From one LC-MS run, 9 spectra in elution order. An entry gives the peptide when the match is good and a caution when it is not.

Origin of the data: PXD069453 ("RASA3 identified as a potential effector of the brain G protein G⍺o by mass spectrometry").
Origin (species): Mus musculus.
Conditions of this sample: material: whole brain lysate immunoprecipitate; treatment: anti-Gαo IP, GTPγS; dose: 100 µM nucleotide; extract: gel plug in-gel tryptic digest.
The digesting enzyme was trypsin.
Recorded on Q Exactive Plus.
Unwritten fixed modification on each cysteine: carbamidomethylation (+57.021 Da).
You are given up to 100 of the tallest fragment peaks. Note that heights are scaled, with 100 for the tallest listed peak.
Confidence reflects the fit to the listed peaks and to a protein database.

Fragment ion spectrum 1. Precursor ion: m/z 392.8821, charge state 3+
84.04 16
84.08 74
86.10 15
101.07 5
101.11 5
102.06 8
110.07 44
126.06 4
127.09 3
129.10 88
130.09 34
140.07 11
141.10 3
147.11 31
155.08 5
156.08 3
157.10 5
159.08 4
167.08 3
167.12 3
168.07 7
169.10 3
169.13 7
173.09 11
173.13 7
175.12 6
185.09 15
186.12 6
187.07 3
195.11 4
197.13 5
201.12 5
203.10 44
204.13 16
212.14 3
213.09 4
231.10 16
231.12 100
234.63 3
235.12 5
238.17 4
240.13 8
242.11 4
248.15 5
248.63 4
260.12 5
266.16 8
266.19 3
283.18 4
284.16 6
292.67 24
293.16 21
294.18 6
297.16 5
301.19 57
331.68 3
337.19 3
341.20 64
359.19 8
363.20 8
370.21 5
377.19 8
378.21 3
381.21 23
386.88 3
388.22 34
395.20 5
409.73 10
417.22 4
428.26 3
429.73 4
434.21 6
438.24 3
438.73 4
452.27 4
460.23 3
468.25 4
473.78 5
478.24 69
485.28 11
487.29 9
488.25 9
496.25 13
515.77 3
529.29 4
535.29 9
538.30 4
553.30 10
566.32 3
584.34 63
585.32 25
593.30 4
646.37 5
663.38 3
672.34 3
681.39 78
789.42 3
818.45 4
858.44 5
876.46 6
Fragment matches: 147.11 is y1 +K | 204.13 is y2 +G | 301.19 is y3 +P | 388.22 is y4 +S | 487.29 is y5 +V | 584.34 is y6 +P | 292.67 is y6(2+) | 681.39 is y7 +P | 341.20 is y7(2+) | 818.45 is y8 +H | 409.73 is y8(2+) | 473.78 is y9(2+) +K | 538.30 is y10(2+) +E | 231.10 is b2 +TE | 496.25 is b4 +KH | 248.63 is b4(2+) | 593.30 is b5 +P | 297.16 is b5(2+) | 789.42 is b7 +PV | 876.46 is b8 +S | 438.73 is b8(2+) | 515.77 is b10(2+) +PG | 129.10 is y1-H2O | 130.09 is y1-NH3 | 186.12 is y2-H2O | 284.16 is y3-NH3 | 370.21 is y4-H2O | 566.32 is y6-H2O | 663.38 is y7-H2O | 529.29 is y10-H2O(2+) | 213.09 is b2-H2O | 478.24 is b4-H2O | 858.44 is b8-H2O | 429.73 is b8-H2O(2+) | 203.10 is a2 | 468.25 is a4 | 386.88 is prec-H2O(3+) | 127.09 is PG-CO internal | 155.08 is PG internal | 157.10 is SP-CO internal | 167.08 is SP-H2O internal | 167.12 is PP-CO internal | 169.13 is PV-CO internal | 185.09 is SP internal | 195.11 is PP internal | 197.13 is PV internal | 235.12 is HP internal | 238.17 is KH-CO internal | 242.11 is SPG internal | 266.16 is KH internal | 294.18 is PPV internal | 377.19 is EKH-H2O internal | 381.21 is PPVS internal | 395.20 is EKH internal | 438.24 is PVSPG internal | 535.29 is PPVSPG internal | 84.04 is imm E-H2O | 84.08 is imm K-NH3 | 101.11 is imm K | 102.06 is imm E | 110.07 is imm H
Shortlist:
* TEKHPPVSPGK (99%)

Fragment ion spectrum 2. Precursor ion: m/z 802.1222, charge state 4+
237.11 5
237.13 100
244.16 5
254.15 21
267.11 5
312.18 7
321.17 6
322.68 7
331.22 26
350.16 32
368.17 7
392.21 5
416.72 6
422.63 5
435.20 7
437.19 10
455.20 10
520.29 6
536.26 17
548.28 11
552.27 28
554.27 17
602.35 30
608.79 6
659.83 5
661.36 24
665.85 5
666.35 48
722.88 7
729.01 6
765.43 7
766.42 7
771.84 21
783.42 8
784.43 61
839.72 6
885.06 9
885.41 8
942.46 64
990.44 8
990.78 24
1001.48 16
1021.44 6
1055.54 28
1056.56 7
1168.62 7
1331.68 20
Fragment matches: 331.22 is y2 +RR | 322.68 is y5(2+) +PTD | 416.72 is y7(2+) +ST | 552.27 is y10(2+) +AAE | 729.01 is y20(3+) | 990.44 is y28(3+) | 237.13 is b2 +HV | 368.17 is b3 +M | 455.20 is b4 +S | 554.27 is b5 +V | 1021.44 is b10 | 350.16 is b3-H2O | 437.19 is b4-H2O | 536.26 is b5-H2O | 990.78 is y28(3+) isotope
Shortlist:
* HVMSVHASGDASHTARDEVDAAESTPTDRR (90%)

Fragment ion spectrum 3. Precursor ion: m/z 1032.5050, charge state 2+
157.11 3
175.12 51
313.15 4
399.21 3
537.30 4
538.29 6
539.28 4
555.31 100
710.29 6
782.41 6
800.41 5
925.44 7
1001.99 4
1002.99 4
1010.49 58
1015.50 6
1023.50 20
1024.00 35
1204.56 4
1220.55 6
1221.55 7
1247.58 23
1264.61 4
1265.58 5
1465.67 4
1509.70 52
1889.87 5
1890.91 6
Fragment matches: 175.12 is y1 +R | 555.31 is y4 +SHR | 1264.61 is y10 | 313.15 is b3 +TPN | 800.41 is b8 | 1509.70 is b14 | 1889.87 is b17 +SHR | 157.11 is y1-H2O | 537.30 is y4-H2O | 538.29 is y4-NH3 | 1247.58 is y10-NH3 | 782.41 is b8-H2O | 1023.50 is prec-H2O(2+) | 1024.00 is prec-NH3(2+) | 710.29 is PCSHLD internal
Shortlist:
* TPNLSSSLPCSHLDSHRR (60%)
* another sequence or form (40%)

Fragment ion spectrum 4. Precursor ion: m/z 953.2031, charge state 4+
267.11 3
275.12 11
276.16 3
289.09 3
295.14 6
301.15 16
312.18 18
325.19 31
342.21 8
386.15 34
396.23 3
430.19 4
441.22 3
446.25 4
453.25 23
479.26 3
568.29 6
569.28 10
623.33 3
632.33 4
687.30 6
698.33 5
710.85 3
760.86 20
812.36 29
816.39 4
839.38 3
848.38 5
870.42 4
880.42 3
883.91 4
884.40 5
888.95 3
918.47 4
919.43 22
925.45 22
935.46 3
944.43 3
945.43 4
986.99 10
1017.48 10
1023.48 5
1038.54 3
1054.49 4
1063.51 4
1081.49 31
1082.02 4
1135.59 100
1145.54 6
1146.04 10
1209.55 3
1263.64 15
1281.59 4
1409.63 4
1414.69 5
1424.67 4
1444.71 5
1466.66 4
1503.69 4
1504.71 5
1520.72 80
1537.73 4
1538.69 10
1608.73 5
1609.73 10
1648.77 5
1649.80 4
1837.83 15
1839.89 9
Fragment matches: 312.18 is y2 +HR | 441.22 is y3 +E | 569.28 is y4 +Q | 698.33 is y5 +E | 812.36 is y6 +N | 925.45 is y7 +L | 1038.54 is y8 +I | 1135.59 is y9 +P | 568.29 is y9(2+) | 1263.64 is y10 +Q | 632.33 is y10(2+) | 1520.72 is y12 +PC | 760.86 is y12(2+) | 1648.77 is y13 +Q | 986.99 is y16(2+) +PVQ | 301.15 is b3 +TQA | 430.19 is b4 +E | 687.30 is b6 +QE | 944.43 is b8 +KE | 1081.49 is b9 +H | 710.85 is b12(2+) +PIE | 848.38 is b15(2+) +SGM | 883.91 is b16(2+) +A | 1837.83 is b17 +A | 919.43 is b17(2+) | 1017.48 is b19(2+) +PV | 1145.54 is b21(2+) +QQ | 623.33 is y10-H2O(2+) | 1503.69 is y12-NH3 | 816.39 is y13-NH3(2+) | 880.42 is y14-NH3(2+) | 1424.67 is y25-H2O(2+) | 839.38 is b15-H2O(2+) | 267.11 is EH internal | 289.09 is CQ internal | 325.19 is PVQ internal | 386.15 is QPC internal | 396.23 is APVQ internal | 453.25 is PVQQ internal | 884.40 is b16(2+) isotope | 1146.04 is b21(2+) isotope
Shortlist:
* TQAEQEKEHPIESGMAAPVQQPCQPILNEQEHR (99%)

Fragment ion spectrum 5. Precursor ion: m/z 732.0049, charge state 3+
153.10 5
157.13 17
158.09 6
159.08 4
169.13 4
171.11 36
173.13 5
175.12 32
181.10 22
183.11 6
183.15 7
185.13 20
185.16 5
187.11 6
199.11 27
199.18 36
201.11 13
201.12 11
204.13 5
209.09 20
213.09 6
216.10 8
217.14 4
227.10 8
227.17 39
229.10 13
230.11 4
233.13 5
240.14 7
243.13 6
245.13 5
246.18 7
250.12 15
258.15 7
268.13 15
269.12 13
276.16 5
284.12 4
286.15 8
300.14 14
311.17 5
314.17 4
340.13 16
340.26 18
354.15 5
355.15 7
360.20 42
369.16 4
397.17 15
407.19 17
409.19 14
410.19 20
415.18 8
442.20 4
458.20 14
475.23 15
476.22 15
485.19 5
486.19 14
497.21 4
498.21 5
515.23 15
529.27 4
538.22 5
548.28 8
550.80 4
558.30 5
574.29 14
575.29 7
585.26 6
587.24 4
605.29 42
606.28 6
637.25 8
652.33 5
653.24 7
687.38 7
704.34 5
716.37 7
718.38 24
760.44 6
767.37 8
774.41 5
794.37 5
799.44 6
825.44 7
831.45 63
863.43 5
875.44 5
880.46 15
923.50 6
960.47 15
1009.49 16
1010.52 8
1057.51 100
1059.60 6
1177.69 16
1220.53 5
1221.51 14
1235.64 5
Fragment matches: 175.12 is y1 +R | 360.20 is y3 +GQ | 475.23 is y4 +D | 574.29 is y5 +V | 687.38 is y6 +L | 774.41 is y7 +S | 831.45 is y8 +G | 960.47 is y9 +E | 1057.51 is y10 +P | 529.27 is y10(2+) | 209.09 is b2 +(pyro)-QP | 407.19 is b4 +PT | 158.09 is y1-NH3 | 286.15 is y2-NH3 | 458.20 is y4-NH3 | 476.22 is b5-H2O | 181.10 is a2 | 240.14 is GSL-H2O internal | 258.15 is GSL internal | 284.12 is PEG internal | 300.14 is PMA internal | 415.18 is PTSE internal | 515.23 is PMASQ internal
Shortlist:
* (pyro)-QPPTSEPMASQPEGSLVDGQR (99%)

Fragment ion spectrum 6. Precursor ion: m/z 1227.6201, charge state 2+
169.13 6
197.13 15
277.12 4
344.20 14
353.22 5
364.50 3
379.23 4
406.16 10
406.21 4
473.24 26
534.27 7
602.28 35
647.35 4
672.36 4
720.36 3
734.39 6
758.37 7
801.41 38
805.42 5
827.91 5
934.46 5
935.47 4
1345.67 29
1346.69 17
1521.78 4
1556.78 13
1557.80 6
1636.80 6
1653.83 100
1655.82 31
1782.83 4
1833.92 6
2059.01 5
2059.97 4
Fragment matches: 406.21 is y3 +QMK | 534.27 is y4 +Q | 647.35 is y5 +L | 734.39 is y6 +S | 805.42 is y7 +A | 934.46 is y8 +E | 1345.67 is y12 | 1556.78 is y14 +PN | 1653.83 is y15 +P | 2059.01 is y18 +FEE | 672.36 is b6 | 801.41 is b7 +E | 1636.80 is y15-NH3 | 379.23 is b4-NH3 | 169.13 is PV-CO internal | 197.13 is PV internal | 277.12 is FE internal | 344.20 is PVF internal | 406.16 is FEE internal | 473.24 is PVFE internal | 602.28 is PVFEE internal
Shortlist:
* AKPVFEEPPNPTNVEASLQQMK (99%)

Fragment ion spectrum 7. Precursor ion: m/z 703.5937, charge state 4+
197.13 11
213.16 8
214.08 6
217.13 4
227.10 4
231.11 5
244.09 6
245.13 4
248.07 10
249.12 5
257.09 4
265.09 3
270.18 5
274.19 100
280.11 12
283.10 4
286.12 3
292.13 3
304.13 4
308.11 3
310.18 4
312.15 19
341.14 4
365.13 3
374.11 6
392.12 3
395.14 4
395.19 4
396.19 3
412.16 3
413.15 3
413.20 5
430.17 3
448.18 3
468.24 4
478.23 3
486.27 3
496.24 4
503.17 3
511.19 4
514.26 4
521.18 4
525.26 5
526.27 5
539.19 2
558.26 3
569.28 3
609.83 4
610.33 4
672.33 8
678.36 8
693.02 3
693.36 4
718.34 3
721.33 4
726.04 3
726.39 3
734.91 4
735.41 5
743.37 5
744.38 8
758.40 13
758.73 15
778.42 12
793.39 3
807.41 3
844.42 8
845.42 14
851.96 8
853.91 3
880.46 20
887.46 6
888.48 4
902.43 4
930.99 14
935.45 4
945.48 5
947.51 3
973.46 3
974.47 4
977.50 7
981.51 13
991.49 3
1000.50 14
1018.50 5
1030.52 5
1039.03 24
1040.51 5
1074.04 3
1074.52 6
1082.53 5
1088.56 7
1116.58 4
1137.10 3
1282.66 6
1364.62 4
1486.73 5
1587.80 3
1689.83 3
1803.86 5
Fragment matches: 274.19 is y2 +VR | 486.27 is y4 +PD | 947.51 is y8 | 609.83 is y11(2+) +SAI | 678.36 is y12(2+) +H | 734.91 is y13(2+) +L | 778.42 is y14(2+) +S | 851.96 is y15(2+) +F | 880.46 is y16(2+) +G | 930.99 is y17(2+) +T | 981.51 is y18(2+) +T | 1039.03 is y19(2+) +D | 693.02 is y19(3+) | 1088.56 is y20(2+) +V | 726.04 is y20(3+) | 1137.10 is y21(2+) +P | 807.41 is y22(3+) +F | 392.12 is b4 | 539.19 is b5 +F | 726.39 is y13-NH3(2+) | 1030.52 is y19-NH3(2+) | 214.08 is b3-H2O | 374.11 is b4-H2O | 521.18 is b5-H2O | 511.19 is a5 | 197.13 is PV internal | 217.13 is FP-CO internal | 245.13 is FP internal | 248.07 is SC internal | 280.11 is CF-CO internal | 292.13 is GFS internal | 308.11 is CF internal | 312.15 is PVD internal | 395.14 is SCF internal | 413.20 is PVDT internal | 610.33 is y11(2+) isotope | 693.36 is y19(3+) isotope | 735.41 is y13(2+) isotope
Shortlist:
* GSSCFPVDTTGFSLHSAIYAARPDVR (99%)

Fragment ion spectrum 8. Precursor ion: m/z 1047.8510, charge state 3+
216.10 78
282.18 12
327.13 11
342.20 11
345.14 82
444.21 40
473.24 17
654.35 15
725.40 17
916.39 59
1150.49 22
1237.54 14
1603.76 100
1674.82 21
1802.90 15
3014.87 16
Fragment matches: 473.24 is y5 | 916.39 is y9 | 1150.49 is y11 +PH | 1237.54 is y12 +S | 1603.76 is y16 | 216.10 is b2 +SQ | 345.14 is b3 +E | 444.21 is b4 +V | 327.13 is b3-H2O | 282.18 is APL internal | 342.20 is EVL internal
Shortlist:
* SQEVLEGAPLALMQAPVGLSPHPEGCPGSGR (90%)

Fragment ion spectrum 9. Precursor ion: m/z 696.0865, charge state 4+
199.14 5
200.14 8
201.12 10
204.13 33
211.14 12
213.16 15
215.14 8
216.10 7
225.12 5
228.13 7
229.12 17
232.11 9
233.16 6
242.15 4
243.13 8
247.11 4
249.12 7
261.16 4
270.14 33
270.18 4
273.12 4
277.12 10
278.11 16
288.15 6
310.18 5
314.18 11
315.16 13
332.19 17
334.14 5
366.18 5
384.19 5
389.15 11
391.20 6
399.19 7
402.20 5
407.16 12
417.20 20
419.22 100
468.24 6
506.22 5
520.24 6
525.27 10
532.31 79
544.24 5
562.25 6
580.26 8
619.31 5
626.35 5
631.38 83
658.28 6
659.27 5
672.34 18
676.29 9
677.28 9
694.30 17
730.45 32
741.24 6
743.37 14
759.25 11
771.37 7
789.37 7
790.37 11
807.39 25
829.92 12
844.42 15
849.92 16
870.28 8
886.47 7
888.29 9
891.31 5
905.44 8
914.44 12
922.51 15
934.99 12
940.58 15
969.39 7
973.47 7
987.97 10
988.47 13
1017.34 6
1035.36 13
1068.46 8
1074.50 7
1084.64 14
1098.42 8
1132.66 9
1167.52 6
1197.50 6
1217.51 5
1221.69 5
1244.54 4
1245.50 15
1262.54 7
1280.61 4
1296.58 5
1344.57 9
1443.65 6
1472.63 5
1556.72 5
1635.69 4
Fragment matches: 204.13 is y2 +GK | 332.19 is y3 +Q | 419.22 is y4 +S | 532.31 is y5 +I | 631.38 is y6 +V | 730.45 is y7 +V | 940.58 is y9 +PL | 1084.64 is y11 +GS | 1221.69 is y12 +H | 849.92 is y16(2+) | 914.44 is y17(2+) +E | 987.97 is y18(2+) +F | 288.15 is b3 +STV | 417.20 is b4 +E | 580.26 is b5 +Y | 694.30 is b6 +N | 807.39 is b7 +I | 314.18 is y3-H2O | 315.16 is y3-NH3 | 402.20 is y4-NH3 | 905.44 is y17-H2O(2+) | 270.14 is b3-H2O | 399.19 is b4-H2O | 562.25 is b5-H2O | 676.29 is b6-H2O | 677.28 is b6-NH3 | 789.37 is b7-H2O | 199.14 is VV internal | 200.14 is NI-CO internal | 201.12 is TV internal | 211.14 is PL internal | 213.16 is LV internal | 216.10 is SQ internal | 228.13 is NI internal | 229.12 is VE internal | 233.16 is IF-CO internal | 249.12 is FE-CO internal | 261.16 is IF internal | 273.12 is SQG internal | 277.12 is FE internal | 278.11 is YN internal | 334.14 is FEG internal | 389.15 is EYN-H2O internal | 391.20 is YNI internal | 407.16 is EYN internal | 506.22 is VEYN internal | 520.24 is EYNI internal | 988.47 is y18(2+) isotope
Shortlist:
* STVEYNIFEGMECHGSPLVVISQGK (99%)